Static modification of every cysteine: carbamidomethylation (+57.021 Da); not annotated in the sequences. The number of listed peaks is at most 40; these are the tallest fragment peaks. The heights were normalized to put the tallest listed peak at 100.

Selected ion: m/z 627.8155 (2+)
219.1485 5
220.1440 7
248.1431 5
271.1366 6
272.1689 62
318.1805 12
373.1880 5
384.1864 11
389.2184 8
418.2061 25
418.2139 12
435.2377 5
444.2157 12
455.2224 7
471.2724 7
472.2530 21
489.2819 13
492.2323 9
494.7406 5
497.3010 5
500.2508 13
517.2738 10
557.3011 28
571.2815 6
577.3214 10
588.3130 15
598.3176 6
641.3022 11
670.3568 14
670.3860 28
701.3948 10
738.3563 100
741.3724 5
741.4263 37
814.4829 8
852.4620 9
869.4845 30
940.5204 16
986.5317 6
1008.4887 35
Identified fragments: 219.1485: a2; 271.1366: internal VNG; 384.1864: y3; 418.2061: b4; 455.2224: y4; 489.2819: a5; 492.2323: internal PWAH; 500.2508: b5-NH3; 517.2738: b5; 641.3022: y5; 738.3563: y6; 1008.4887: b9
Proposed peptide: FVNGVPWAHLD
Confidence: 99%
Modifications: none; Elemental formula: C60H83N15O15; Error: -2.3 ppm; Bonds covered: 6 of 10; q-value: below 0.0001; Protein match: Probable cytosol aminopeptidase (pepA, Q9A7M9); Species: Caulobacter vibrioides; Cleavage: one end was not made by the enzyme; Residues the ladder does not order: F1-G4, L10-D11

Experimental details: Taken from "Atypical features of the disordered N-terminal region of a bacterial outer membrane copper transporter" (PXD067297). The specimen is from Caulobacter vibrioides NA1000. The protease here was trypsin. The peptides were measured on timsTOF Pro.